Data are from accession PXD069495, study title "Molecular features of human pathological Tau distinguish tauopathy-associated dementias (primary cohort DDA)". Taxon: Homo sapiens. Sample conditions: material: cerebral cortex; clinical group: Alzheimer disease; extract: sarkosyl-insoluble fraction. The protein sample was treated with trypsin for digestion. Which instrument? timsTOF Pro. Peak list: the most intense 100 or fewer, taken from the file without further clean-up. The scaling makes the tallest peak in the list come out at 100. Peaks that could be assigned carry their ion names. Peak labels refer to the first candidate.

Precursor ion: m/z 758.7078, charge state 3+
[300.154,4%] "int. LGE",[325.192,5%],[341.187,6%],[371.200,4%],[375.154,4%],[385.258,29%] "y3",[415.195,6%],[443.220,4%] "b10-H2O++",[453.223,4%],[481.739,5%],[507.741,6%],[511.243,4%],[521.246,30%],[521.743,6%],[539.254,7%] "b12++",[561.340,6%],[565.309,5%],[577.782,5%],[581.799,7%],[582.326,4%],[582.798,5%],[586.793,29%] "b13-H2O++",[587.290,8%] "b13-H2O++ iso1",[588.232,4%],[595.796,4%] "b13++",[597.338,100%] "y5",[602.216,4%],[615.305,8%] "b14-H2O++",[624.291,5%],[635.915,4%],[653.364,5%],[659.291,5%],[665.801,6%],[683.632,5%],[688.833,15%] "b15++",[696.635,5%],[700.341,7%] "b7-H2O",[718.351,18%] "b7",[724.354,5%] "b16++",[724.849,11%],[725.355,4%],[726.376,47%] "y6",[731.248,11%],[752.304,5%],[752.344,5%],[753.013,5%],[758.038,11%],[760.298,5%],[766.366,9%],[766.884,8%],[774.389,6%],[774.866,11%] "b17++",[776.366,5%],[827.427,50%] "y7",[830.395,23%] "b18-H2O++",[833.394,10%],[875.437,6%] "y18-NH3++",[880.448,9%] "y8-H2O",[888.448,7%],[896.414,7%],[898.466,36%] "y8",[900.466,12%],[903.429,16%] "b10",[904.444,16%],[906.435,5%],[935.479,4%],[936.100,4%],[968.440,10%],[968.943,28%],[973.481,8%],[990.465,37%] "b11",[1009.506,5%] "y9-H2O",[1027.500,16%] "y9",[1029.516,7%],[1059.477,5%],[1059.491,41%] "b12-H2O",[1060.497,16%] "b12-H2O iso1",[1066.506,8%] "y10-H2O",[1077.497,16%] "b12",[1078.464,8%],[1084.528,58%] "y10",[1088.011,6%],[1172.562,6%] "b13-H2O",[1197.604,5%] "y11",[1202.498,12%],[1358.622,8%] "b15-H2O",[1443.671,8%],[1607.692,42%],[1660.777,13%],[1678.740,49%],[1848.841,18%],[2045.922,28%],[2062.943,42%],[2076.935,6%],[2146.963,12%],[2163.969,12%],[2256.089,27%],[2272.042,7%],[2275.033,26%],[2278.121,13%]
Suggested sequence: TGPHDPLGGASSLGEATEPDPLR
Estimated probability: 99%
Runners-up: none
Molecular formula: C96H152N28O36; Precursor mass error: +4.0 ppm; Share of listed intensity explained: 49%; Bond coverage: 11 of 22; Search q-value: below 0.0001; Protein match: Carboxypeptidase Z (CPZ, Q66K79); Protein positions: 598-620; Species: Homo sapiens; Observed mass: 2273.102 Da; Residues the ladder does not order: T1-L7, G8-A10, P19-D20, P21-R23